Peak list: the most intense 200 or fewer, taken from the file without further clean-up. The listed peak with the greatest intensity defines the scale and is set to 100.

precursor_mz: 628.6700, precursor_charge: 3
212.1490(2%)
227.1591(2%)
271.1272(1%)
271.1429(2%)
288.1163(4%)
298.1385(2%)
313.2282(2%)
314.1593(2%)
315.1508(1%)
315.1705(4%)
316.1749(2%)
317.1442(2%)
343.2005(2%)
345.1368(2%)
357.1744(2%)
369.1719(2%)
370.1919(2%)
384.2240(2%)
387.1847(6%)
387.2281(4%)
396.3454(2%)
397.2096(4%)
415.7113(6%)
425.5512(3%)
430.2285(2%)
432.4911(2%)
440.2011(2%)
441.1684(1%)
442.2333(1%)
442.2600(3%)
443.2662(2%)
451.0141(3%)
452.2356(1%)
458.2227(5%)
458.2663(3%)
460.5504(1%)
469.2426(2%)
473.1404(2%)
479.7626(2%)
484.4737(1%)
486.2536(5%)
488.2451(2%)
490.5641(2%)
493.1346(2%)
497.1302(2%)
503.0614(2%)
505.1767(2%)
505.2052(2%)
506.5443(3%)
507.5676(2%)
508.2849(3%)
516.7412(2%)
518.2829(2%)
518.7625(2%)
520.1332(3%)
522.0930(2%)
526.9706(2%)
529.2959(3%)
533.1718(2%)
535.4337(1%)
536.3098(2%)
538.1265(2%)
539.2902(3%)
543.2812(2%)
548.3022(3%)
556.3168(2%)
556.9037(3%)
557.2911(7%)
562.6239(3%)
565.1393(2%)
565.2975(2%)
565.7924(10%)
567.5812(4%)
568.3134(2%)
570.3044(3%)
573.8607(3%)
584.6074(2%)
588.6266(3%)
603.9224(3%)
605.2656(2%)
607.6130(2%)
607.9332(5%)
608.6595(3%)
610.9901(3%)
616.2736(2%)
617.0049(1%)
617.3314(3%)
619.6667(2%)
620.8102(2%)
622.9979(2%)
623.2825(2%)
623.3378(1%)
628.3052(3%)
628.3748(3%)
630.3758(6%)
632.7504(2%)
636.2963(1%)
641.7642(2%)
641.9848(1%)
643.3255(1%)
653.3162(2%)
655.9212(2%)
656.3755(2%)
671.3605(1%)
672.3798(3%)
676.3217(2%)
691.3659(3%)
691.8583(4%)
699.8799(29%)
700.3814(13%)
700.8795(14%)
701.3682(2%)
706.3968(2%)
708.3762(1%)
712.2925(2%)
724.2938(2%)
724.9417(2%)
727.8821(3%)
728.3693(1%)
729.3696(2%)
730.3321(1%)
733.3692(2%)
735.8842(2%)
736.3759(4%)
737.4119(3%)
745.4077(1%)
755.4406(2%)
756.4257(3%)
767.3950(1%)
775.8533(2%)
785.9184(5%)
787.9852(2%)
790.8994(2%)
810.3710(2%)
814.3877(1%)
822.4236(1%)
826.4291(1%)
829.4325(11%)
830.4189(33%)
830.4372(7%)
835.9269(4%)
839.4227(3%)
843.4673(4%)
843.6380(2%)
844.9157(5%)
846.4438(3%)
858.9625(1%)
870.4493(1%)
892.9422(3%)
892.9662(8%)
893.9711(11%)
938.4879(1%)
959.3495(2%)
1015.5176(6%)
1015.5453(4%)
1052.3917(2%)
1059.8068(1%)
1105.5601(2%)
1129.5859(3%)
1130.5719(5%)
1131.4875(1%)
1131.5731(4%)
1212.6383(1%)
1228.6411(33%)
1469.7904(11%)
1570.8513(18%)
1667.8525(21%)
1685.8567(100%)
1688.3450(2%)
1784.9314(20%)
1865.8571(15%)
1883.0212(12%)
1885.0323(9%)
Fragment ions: 1685.8567 = y16 | 1228.6411 = y11 | 830.4189 = y7 | 699.8799 = y13(2+) | 1667.8525 = y16-18 | 1784.9314 = y17 | 1570.8513 = y15 | 700.8795 = y13(2+) 2nd isotope | 700.3814 = y13(2+) isotope | 1469.7904 = y14 | 892.9662 = y17(2+) | 387.1847 = internal VDTA | 415.7113 = y7(2+) | 486.2536 = b5 | 785.9184 = y15(2+) | 1015.5453 = y9 | 397.2096 = b4-18 | 691.3659 = y13-17(2+) | 1129.5859 = y10 | 846.4438 = b17-18(2+) | 737.4119 = b8-18 | 562.6239 = y16(3+) | 755.4406 = b8 | 479.7626 = y8(2+) | 733.3692 = y6 | 622.9979 = parent-17(3+) | 343.2005 = internal TAGI | 384.2240 = internal GIVN | 565.2975 = y10(2+) | 543.2812 = b6 | 623.3378 = parent-17(3+) isotope | 671.3605 = y12(2+)
Possible sequences:
* VVDTAGIVNGKPGEIVC(+57.02)R 0.99
Mods: carbamidomethylation on C17 | Molecular formula: C80H138N24O26S | Monoisotopic mass: 1882.9935 Da | Intensity explained: 49% | Cleavages seen: 12 of 17 | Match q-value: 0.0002 | Protein match: TonB-dependent outer membrane receptor ChvT (chvT, A0A0H3CCA6) | Position in protein: 543-560 | Observed mass: 1882.988 Da | Peptide ends: one end was not made by the enzyme

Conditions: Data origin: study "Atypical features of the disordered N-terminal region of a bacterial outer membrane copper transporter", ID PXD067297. The specimen is from Caulobacter vibrioides NA1000. Recorded for this sample: strain: NA1000; medium: PYE. Peptides were generated by digestion with trypsin. These spectra were measured on timsTOF Pro.